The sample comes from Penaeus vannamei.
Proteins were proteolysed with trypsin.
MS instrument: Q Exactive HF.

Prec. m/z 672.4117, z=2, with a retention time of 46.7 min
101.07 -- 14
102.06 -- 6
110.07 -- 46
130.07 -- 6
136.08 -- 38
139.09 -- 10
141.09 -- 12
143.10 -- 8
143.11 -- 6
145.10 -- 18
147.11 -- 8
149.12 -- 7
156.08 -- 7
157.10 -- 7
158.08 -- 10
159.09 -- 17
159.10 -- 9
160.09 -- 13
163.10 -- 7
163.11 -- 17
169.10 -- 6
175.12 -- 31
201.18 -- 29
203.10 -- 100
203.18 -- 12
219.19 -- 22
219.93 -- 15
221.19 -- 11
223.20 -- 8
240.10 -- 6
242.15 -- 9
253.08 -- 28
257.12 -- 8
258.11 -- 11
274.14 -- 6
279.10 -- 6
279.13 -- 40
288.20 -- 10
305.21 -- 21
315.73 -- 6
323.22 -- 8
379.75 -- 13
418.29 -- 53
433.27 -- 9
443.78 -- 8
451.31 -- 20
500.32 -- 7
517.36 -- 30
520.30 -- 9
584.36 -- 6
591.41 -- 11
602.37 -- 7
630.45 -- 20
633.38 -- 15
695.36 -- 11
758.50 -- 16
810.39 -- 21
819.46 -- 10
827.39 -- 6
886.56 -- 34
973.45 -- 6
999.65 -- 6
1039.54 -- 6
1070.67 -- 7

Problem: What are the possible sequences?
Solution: [iTRAQ8plex]-IVLQQIAAPS 99%

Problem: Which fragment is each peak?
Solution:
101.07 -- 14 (immonium Q)
102.06 -- 6 (unassigned)
110.07 -- 46 (unassigned)
130.07 -- 6 (unassigned)
136.08 -- 38 (unassigned)
139.09 -- 10 (unassigned)
141.09 -- 12 (unassigned)
143.10 -- 8 (unassigned)
143.11 -- 6 (unassigned)
145.10 -- 18 (unassigned)
147.11 -- 8 (unassigned)
149.12 -- 7 (unassigned)
156.08 -- 7 (unassigned)
157.10 -- 7 (unassigned)
158.08 -- 10 (unassigned)
159.09 -- 17 (unassigned)
159.10 -- 9 (unassigned)
160.09 -- 13 (unassigned)
163.10 -- 7 (unassigned)
163.11 -- 17 (unassigned)
169.10 -- 6 (unassigned)
175.12 -- 31 (unassigned)
201.18 -- 29 (unassigned)
203.10 -- 100 (y(2))
203.18 -- 12 (unassigned)
219.19 -- 22 (unassigned)
219.93 -- 15 (unassigned)
221.19 -- 11 (unassigned)
223.20 -- 8 (unassigned)
240.10 -- 6 (unassigned)
242.15 -- 9 (unassigned)
253.08 -- 28 (unassigned)
257.12 -- 8 (unassigned)
258.11 -- 11 (unassigned)
274.14 -- 6 (y(3))
279.10 -- 6 (unassigned)
279.13 -- 40 (unassigned)
288.20 -- 10 (unassigned)
305.21 -- 21 (unassigned)
315.73 -- 6 (unassigned)
323.22 -- 8 (unassigned)
379.75 -- 13 (unassigned)
418.29 -- 53 (b(1))
433.27 -- 9 (unassigned)
443.78 -- 8 (unassigned)
451.31 -- 20 (unassigned)
500.32 -- 7 (unassigned)
517.36 -- 30 (b(2))
520.30 -- 9 (unassigned)
584.36 -- 6 (unassigned)
591.41 -- 11 (unassigned)
602.37 -- 7 (unassigned)
630.45 -- 20 (b(3))
633.38 -- 15 (unassigned)
695.36 -- 11 (unassigned)
758.50 -- 16 (b(4))
810.39 -- 21 (unassigned)
819.46 -- 10 (unassigned)
827.39 -- 6 (unassigned)
886.56 -- 34 (b(5))
973.45 -- 6 (unassigned)
999.65 -- 6 (b(6))
1039.54 -- 6 (unassigned)
1070.67 -- 7 (b(7))

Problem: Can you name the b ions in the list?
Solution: b1, b2, b3, b4, b5, b6 and b7.

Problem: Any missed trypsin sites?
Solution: Zero missed sites.